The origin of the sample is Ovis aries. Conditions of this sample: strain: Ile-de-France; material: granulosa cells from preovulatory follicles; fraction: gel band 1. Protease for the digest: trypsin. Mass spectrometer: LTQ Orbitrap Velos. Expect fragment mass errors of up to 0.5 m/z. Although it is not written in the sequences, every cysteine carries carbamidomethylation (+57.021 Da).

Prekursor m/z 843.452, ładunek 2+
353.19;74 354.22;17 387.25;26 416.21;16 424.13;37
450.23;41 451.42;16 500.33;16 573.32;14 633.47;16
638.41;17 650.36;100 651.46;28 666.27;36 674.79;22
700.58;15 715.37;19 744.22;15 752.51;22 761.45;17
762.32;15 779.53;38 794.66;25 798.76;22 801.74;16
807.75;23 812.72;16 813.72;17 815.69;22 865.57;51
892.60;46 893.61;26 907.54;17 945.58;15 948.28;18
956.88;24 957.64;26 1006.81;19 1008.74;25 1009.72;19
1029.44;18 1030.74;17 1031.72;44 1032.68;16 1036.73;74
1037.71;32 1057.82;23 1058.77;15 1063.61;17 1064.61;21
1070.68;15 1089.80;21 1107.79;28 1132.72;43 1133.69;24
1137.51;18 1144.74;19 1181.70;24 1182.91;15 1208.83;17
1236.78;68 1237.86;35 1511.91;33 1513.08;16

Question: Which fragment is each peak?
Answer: 450.23 (y3), 650.36 (y5), 779.53 (y6), 892.60 (y7), 353.19 (b3), 424.13 (b4), 638.41 (b6), 794.66 (b7), 907.54 (b8), 1036.73 (b9), 1107.79 (b10), 1236.78 (b11), 1511.91 (b13), 633.47 (y5-17), 761.45 (y6-18), 1030.74 (y8-18), 1089.80 (b10-18), 354.22 (b3 isotope), 451.42 (y3 isotope), 651.46 (y5 isotope), 893.61 (y7 isotope), 1037.71 (b9 isotope), 1237.86 (b11 isotope), 1513.08 (b13 isotope)

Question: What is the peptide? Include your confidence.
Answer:
#1 (pyro)-QLQALTRLEAEFQR (confidence 0.99)

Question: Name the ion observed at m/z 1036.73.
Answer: The identity of the m/z 1036.73 peak is b9: the first 9 residues (QLQALTRLE), charge 1+.